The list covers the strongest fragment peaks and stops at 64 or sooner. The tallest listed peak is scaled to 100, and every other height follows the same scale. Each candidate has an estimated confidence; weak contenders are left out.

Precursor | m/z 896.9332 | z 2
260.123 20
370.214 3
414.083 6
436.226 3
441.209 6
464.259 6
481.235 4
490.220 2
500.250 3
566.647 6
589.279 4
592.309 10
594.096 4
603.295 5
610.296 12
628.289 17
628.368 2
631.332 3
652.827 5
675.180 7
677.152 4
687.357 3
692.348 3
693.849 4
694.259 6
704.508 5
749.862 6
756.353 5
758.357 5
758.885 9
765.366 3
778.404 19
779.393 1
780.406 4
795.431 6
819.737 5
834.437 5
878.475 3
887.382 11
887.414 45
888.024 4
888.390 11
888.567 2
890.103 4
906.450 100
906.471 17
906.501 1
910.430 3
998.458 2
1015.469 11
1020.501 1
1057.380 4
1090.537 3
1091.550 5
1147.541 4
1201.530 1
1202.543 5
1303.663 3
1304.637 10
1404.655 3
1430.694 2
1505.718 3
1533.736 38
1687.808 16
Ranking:
1. LEEAGGATSAQIEM(+15.99)NKK: fairly high
PTMs: oxidation on M14 | Chemical formula: C73H125N21O29S | Monoisotopic mass: 1791.8673 Da | Explained intensity: 34% | Bonds covered: 4 of 16 | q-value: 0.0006 | Observed mass: 1791.852 Da
Explained peaks:
887.414 → b_10
1533.736 → y_15-NH3
260.123 → ATS internal
778.404 → y_6
906.471 → y_7
628.289 → b_7
610.296 → y_11-NH3(2+)
1015.469 → b_11
1404.655 → b_14
998.458 → b_11-NH3

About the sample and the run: The material is from Bos taurus. Embryo pools lysed, reduced, alkylated and Trypsin/LysC digested with PreOmics iST kit; one embryo-equivalent (~300 ng) on Aurora C18 nanoLC column, 120 min gradient, timsTOF Pro DDA-PASEF; spectral counting quantification. Sample conditions: strain: Holstein (donor dams); material: pooled embryos; setting: developed in vivo; time: 8-12 cell stage. Proteolysis was carried out with trypsin. The mass spectrometer was timsTOF Pro.